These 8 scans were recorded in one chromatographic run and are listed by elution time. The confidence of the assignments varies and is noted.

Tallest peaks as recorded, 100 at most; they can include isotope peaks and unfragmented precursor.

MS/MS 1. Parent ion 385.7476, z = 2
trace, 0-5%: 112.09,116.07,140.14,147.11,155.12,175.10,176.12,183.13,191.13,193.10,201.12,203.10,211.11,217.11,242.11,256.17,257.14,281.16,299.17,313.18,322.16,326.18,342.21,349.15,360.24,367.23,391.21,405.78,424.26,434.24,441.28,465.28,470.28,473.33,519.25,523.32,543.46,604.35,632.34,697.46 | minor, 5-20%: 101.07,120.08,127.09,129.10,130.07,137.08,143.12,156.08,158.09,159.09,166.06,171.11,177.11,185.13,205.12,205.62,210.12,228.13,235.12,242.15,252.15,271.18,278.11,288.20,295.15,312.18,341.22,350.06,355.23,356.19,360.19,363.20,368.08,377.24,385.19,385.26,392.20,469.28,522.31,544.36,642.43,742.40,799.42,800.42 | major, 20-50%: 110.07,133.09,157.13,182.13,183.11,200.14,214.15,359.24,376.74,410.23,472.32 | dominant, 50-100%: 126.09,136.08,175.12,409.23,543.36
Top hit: QVALALR (95%)
Cleavages seen: 6 of 6
Protein's organism: Streptomyces coelicolor
Order taken from the database: none
Fragment annotation: a1 (101.07), R-NH3 immonium (112.09), y1-NH3 (158.09), y1 (175.12), y1 13C (176.12), a2 (200.14), b2-H2O (210.12), b2-NH3 (211.11), b2 (228.13), internal ALA (256.17), a3 (271.18), b3-H2O (281.16), y2 (288.20), b3 (299.17), y3-NH3 (342.21), internal VALA (355.23), y3 (359.24), y3 13C (360.24), parent-H2O(2+) (376.74), parent-H2O(2+) 13C (377.24), b5-H2O (465.28), y4 (472.32), y4 13C (473.33), y5 (543.36), y5 13C (544.36), y6 (642.43)

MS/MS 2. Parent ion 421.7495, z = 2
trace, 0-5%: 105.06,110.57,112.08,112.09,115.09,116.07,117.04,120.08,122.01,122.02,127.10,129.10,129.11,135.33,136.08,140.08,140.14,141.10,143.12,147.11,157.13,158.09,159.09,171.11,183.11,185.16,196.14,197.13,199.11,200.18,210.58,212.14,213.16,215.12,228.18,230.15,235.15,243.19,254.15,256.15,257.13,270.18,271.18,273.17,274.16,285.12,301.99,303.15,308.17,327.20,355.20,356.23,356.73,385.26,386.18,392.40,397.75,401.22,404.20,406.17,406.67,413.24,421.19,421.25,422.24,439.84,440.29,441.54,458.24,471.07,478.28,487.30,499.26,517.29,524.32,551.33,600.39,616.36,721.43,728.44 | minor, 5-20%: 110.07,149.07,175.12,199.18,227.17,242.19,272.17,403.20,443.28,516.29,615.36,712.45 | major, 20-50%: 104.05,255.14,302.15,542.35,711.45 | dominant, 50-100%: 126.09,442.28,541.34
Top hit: MK[Acetyl]VGIPR (95%)
Cleavages seen: 6 of 6
Protein's organism: Streptomyces coelicolor
Order taken from the database: none
Fragment annotation: M immonium (104.05), M immonium 13C (105.06), R-NH3 immonium (112.09), K(ac)-NH3 immonium (126.09), K(ac)-NH3 immonium 13C (127.10), R immonium (129.11), K(ac) immonium (143.12), y1-NH3 (158.09), internal GI (171.11), y1 (175.12), internal K[Acetyl]V-CO (242.19), internal K[Acetyl]V-CO 13C (243.19), y2-NH3 (255.14), y2-NH3 13C (256.15), internal K[Acetyl]V (270.18), y5(2+) (271.18), y2 (272.17), y2 13C (273.17), a2 (274.16), b2-NH3 (285.12), b2 (302.15), b2 13C (303.15), internal K[Acetyl]VG (327.20), y6(2+) (356.23), y6(2+) 13C (356.73), y3 (385.26), b3 (401.22), parent-NH3(2+) (413.24), internal K[Acetyl]VGI (440.29), y4 (442.28), y4 13C (443.28), b4 (458.24), y5-NH3 (524.32), y5 (541.34), y5 13C (542.35), y6 (711.45), y6 13C (712.45)

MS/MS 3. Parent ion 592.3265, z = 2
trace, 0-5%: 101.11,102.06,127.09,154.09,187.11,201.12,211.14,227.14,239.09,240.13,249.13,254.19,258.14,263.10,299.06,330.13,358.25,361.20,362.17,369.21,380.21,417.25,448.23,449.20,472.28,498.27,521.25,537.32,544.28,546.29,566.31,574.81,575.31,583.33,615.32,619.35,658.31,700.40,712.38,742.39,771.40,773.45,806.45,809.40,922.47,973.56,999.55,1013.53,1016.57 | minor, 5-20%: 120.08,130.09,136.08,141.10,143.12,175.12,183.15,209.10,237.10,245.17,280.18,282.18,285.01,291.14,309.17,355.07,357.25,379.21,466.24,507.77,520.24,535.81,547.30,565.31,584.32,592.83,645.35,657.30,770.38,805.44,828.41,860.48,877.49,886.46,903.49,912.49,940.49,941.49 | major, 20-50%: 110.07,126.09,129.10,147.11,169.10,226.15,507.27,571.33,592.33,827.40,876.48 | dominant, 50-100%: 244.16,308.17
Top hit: K[Acetyl]HASVFDLPK (99%)
Cleavages seen: 9 of 9
Protein's organism: Streptomyces coelicolor
Order taken from the database: none
Fragment annotation: K immonium (101.11), H immonium (110.07), F immonium (120.08), K(ac)-NH3 immonium (126.09), y1-H2O (129.10), y1-NH3 (130.09), a1 (143.12), y1 (147.11), internal SV-H2O (169.10), internal LP-CO (183.15), internal SV (187.11), internal HA (209.10), internal LP (211.14), y2-H2O (226.15), y2-NH3 (227.14), internal ASV-H2O (240.13), y2 (244.16), y2 13C (245.17), internal ASV (258.14), internal FD (263.10), a2 (280.18), b2-NH3 (291.14), b2 (308.17), b2 13C (309.17), y3 (357.25), y3 13C (358.25), b3-H2O (361.20), internal VFD (362.17), b3 (379.21), b3 13C (380.21), b4-H2O (448.23), internal SVFD (449.20), b4 (466.24), y4 (472.28), y9-H2O(2+) (498.27), y9(2+) (507.27), y9(2+) 13C (507.77), a5 (537.32), b5-H2O (547.30), b5 (565.31), b5 13C (566.31), parent-H2O(2+) (583.33), parent(2+) (592.33), parent(2+) 13C (592.83), y5 (619.35), y6-H2O (700.40), b6 (712.38), y7 (805.44), y7 13C (806.45), b7-H2O (809.40), b7 (827.40), b7 13C (828.41), y8 (876.48), y8 13C (877.49), a8 (912.49), b8 (940.49), b8 13C (941.49), y9 (1013.53)

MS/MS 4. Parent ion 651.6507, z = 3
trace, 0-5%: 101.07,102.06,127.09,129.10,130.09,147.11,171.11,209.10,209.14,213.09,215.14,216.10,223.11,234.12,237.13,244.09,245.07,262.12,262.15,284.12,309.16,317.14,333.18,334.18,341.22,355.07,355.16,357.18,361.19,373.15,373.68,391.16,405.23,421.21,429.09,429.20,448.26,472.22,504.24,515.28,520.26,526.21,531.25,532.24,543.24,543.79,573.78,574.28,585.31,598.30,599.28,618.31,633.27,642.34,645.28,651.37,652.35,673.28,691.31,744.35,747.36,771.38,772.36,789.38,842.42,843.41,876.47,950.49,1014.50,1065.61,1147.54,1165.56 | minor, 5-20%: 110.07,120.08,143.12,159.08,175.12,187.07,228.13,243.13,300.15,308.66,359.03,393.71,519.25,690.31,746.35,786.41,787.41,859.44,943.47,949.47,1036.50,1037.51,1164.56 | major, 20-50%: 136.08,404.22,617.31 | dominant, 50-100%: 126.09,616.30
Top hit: DALENFVQSYK[Acetyl]PDAASR (99%)
Cleavages seen: 15 of 16
Protein's organism: Streptomyces coelicolor
Order taken from the database: D1-A2
Fragment annotation: Q immonium (101.07), E immonium (102.06), F immonium (120.08), K(ac)-NH3 immonium (126.09), K(ac)-NH3 immonium 13C (127.09), Y immonium (136.08), K(ac) immonium (143.12), a2 (159.08), y1 (175.12), b2 (187.07), internal PD (213.09), internal LE-CO (215.14), internal QS (216.10), internal VQ (228.13), internal NF-CO (234.12), internal LE (243.13), internal EN (244.09), internal NF (262.12), y2 (262.15), internal PDA (284.12), b3 (300.15), y6(2+) (308.66), y6(2+) 13C (309.16), y3 (333.18), internal YK[Acetyl] (334.18), internal PDAA (355.16), internal LEN (357.18), internal NFV (361.19), internal ENF-H2O (373.15), internal ENF (391.16), y7(2+) (393.71), y4 (404.22), y4 13C (405.23), internal SYK[Acetyl] (421.21), b4 (429.20), y5 (519.25), y5 13C (520.26), b5-NH3 (526.21), b5 (543.24), y10-H2O(2+) (573.78), y10-H2O(2+) 13C (574.28), y6-H2O (598.30), y6-NH3 (599.28), y6 (616.30), y6 13C (617.31), y6 13C2 (618.31), b6-NH3 (673.28), b6 (690.31), b6 13C (691.31), b7-NH3 (772.36), y7 (786.41), y7 13C (787.41), b7 (789.38), y8 (949.47), y9 (1036.50), y9 13C (1037.51), y10-NH3 (1147.54), y10 (1164.56), y10 13C (1165.56)

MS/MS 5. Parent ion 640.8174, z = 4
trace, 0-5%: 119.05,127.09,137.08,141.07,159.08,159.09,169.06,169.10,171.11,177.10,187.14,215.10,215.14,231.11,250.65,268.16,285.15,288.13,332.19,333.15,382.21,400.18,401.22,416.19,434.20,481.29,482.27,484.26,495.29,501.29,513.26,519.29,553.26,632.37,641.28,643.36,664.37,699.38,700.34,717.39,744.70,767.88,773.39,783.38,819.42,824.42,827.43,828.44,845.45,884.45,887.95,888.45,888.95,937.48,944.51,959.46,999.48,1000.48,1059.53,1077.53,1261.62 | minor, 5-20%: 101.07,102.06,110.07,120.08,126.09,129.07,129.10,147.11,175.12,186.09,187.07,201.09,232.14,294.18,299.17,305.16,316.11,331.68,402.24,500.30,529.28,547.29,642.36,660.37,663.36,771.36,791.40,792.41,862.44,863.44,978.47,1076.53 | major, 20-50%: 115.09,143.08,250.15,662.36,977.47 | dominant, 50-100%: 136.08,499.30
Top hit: AAADSDGVVHLAFK[Acetyl]HDIAFSGDFK (99%)
Cleavages seen: 13 of 23
Protein's organism: Streptomyces coelicolor
Order taken from the database: A3-D4, S5-V8, L11-H15, S20-G21
Fragment annotation: H immonium (110.07), a2 (115.09), F immonium (120.08), K(ac)-NH3 immonium (126.09), y1-H2O (129.10), b2 (143.08), y1 (147.11), y2 (294.18), y5 (553.26), y6 (700.34), y20(3+) (744.70), y7 (771.36), y14(2+) (819.42), y8 (884.45), y15(2+) (887.95), y15(2+) 13C (888.45), y15(2+) 13C2 (888.95), y16(2+) (937.48), y9 (999.48), y9 13C (1000.48), b21(2+) (1076.53)

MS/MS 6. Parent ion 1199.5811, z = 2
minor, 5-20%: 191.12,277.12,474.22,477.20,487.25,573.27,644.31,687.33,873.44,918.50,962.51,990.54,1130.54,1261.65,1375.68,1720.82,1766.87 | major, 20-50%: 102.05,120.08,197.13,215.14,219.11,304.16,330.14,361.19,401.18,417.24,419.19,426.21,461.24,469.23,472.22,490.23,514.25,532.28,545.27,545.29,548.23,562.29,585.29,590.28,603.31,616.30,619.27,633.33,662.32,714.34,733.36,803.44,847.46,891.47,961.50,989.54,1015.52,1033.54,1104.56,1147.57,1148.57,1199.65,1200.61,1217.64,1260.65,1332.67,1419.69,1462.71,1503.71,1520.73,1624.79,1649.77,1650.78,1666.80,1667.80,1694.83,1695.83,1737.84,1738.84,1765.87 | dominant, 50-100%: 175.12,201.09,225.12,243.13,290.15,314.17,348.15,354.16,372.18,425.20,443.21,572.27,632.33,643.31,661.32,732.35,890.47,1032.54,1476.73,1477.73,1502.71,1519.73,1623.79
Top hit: none found

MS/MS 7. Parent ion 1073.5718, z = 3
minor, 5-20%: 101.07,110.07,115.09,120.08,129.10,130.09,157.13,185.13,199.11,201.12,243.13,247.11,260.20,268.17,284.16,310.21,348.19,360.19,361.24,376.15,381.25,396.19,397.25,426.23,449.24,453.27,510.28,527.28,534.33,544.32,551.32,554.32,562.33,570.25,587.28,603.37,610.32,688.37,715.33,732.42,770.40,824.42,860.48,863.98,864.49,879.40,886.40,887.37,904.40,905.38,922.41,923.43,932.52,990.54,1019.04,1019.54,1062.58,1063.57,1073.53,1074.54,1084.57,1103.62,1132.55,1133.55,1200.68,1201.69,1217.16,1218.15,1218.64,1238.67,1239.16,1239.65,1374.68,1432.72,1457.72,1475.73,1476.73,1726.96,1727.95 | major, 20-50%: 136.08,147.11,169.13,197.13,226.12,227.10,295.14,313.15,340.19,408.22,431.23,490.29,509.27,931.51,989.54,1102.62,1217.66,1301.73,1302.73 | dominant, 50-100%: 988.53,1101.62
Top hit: no confident match

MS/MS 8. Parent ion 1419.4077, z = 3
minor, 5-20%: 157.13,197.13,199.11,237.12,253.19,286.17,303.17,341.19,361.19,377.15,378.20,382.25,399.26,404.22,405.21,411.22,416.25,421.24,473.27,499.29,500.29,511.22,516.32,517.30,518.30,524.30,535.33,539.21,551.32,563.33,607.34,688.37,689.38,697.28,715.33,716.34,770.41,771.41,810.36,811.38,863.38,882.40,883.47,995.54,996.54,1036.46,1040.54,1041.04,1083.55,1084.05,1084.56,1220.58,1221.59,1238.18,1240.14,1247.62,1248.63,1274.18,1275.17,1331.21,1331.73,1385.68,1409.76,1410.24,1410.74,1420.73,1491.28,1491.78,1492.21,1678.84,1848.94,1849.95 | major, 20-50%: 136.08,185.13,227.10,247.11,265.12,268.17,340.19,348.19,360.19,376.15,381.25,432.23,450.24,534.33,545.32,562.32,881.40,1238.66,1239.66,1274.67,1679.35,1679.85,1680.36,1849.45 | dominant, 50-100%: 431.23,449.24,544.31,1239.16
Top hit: ALYTLPELPYDYSALAPVISPEIIELHHDK[Acetyl]HHAAYVK (90%)
Cleavages seen: 9 of 36
Protein's organism: Streptomyces coelicolor
Order taken from the database: A1-L2, P6-I19, S20-H27, H28-D29, K30-H31, A33-K37
Fragment annotation: Y immonium (136.08), a2 (157.13), b2 (185.13), internal APV (268.17), internal LPE (340.19), internal LPE 13C (341.19), b3 (348.19), internal LYT-H2O (360.19), internal LYT-H2O 13C (361.19), internal PYD (376.15), internal PYD 13C (377.15), internal LYT (378.20), internal LAPV (381.25), internal LAPV 13C (382.25), internal AAYV (405.21), a4 (421.24), b4-H2O (431.23), b4-H2O 13C (432.23), b4 (449.24), b4 13C (450.24), a5 (534.33), a5 13C (535.33), internal PYDY (539.21), b5-H2O (544.31), b5-H2O 13C (545.32), y5 (551.32), b5 (562.32), b5 13C (563.33), y6 (688.37), y6 13C (689.38), internal PYDYSA (697.28), internal PELPYD (715.33), internal PELPYD 13C (716.34), b7-H2O (770.41), b7-H2O 13C (771.41), y8 (995.54), y8 13C (996.54), y18(2+) (1083.55), y18(2+) 13C (1084.05), y18(2+) 13C2 (1084.56), y10 (1247.62), y10 13C (1248.63)

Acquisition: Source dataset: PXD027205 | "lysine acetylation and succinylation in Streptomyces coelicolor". The sample under study is from Streptomyces coelicolor. Mycelium from TSB with 50 mM glucose was lysed in urea buffer with deacetylase inhibitors, TCA-precipitated and trypsin-digested. Acetyl- or succinyl-lysine peptides were enriched with antibody beads and run by nanoLC-MS/MS, data-dependent top 20, on a Q Exactive Orbitrap. Digestion: trypsin. Which instrument and fragmentation? Q Exactive HF-X and HCD.